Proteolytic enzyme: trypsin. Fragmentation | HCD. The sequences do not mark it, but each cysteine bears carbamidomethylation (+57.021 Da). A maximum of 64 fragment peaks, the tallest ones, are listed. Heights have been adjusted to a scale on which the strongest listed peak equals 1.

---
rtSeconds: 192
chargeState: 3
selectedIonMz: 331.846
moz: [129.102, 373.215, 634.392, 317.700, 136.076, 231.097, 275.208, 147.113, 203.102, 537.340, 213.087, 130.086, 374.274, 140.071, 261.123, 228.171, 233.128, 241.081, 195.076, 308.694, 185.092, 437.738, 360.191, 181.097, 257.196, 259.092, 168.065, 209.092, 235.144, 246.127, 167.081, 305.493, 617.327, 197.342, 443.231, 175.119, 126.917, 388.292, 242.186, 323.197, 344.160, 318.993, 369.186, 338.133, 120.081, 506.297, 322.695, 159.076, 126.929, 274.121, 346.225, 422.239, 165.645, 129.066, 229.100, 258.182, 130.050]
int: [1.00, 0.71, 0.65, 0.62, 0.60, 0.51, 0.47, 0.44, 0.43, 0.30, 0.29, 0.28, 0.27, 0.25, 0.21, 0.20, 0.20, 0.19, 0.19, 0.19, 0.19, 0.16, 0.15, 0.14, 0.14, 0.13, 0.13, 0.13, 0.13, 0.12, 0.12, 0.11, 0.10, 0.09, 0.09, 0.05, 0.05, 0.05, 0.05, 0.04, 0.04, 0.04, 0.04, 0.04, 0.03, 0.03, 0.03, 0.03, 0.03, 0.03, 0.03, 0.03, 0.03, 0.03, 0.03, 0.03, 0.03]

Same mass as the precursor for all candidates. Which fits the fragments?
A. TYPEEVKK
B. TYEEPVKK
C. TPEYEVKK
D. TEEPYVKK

D, peptide TEEPYVKK. Number of matched b and y ions: 3 for A, 3 for B, 3 for C and 7 for D.

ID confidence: 99%
Ions assigned: 129.102 -> y_1-18, 130.086 -> y_1-17, 136.076 -> immonium Y, 147.113 -> y_1, 203.102 -> a_2, 213.087 -> b_2-18, 228.171 -> internal-VK, 231.097 -> b_2, 233.128 -> internal-PY-28, 241.081 -> internal-EE-18, 257.196 -> y_2-18, 258.182 -> y_2-17, 259.092 -> internal-EE, 261.123 -> internal-PY, 275.208 -> y_2, 317.700 -> y_5^2, 360.191 -> internal-PYV, 373.215 -> y_6-18^2, 374.274 -> y_3, 437.738 -> y_7-18^2, 537.340 -> y_4, 634.392 -> y_5